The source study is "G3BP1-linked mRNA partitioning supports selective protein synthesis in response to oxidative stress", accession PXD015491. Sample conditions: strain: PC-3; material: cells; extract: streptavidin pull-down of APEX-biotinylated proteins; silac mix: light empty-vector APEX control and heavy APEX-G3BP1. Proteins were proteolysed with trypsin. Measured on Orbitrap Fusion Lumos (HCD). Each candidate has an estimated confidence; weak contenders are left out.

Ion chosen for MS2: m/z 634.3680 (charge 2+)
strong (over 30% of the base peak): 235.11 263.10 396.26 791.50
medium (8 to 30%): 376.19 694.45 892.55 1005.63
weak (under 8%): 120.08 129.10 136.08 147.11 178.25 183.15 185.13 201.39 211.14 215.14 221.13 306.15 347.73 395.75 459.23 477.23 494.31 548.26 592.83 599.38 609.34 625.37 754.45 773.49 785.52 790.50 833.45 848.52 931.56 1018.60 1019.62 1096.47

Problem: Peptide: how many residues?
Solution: A total of 11 residues.

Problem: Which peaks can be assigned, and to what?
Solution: 120.08 -> immonium F | 183.15 -> int(PL-CO) | 185.13 -> y1 | 211.14 -> int(PL) | 215.14 -> int(LT) | 235.11 -> a2 | 263.10 -> b2 | 347.73 -> y6 2+ | 376.19 -> b3 | 396.26 -> y7 2+ | 459.23 -> b4-H2O | 477.23 -> b4 | 494.31 -> y9-H2O 2+ | 625.37 -> precursor-H2O 2+ | 694.45 -> y6 | 773.49 -> y7-H2O | 791.50 -> y7 | 892.55 -> y8 | 1005.63 -> y9

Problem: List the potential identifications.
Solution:
1) DFLTPPLLSVR[Label:13C(6)15N(4)] [99%]

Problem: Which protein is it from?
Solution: AP-2 complex subunit alpha-1 (AP2A1, O95782), residues 833 to 843.

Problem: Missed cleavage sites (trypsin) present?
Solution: None.